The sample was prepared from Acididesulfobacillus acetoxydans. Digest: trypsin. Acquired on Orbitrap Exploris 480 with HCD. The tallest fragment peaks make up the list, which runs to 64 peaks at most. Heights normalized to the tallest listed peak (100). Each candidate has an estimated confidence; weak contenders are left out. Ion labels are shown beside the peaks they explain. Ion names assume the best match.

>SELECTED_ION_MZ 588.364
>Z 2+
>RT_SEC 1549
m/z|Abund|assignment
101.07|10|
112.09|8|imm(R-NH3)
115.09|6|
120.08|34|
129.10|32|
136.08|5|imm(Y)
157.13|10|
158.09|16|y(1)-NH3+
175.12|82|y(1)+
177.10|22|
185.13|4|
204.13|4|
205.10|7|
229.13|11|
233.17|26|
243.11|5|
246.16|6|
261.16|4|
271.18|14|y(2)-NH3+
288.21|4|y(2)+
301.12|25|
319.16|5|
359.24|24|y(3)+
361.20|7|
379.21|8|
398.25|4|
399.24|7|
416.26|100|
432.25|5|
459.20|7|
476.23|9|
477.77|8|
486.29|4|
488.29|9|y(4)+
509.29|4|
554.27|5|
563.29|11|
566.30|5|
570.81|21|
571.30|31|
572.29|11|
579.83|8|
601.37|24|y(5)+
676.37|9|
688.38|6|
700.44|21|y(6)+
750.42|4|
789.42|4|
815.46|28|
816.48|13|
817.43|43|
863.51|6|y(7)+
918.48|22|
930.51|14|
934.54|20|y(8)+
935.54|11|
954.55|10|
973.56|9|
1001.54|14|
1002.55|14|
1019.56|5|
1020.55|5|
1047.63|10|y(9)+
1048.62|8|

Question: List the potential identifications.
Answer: {"KLAYVLEAIR": "confident"}
Probably mixed in: GFRDVLEIAR (2+), giving b(2)+ 205.10, y(2)+ 246.16, b(3)+ 361.20, b(4)+ 476.23, b(6)+ 688.38, y(7)+ 815.46, b(7)+ 817.43, b(8)+ 930.51, b(9)+ 1001.54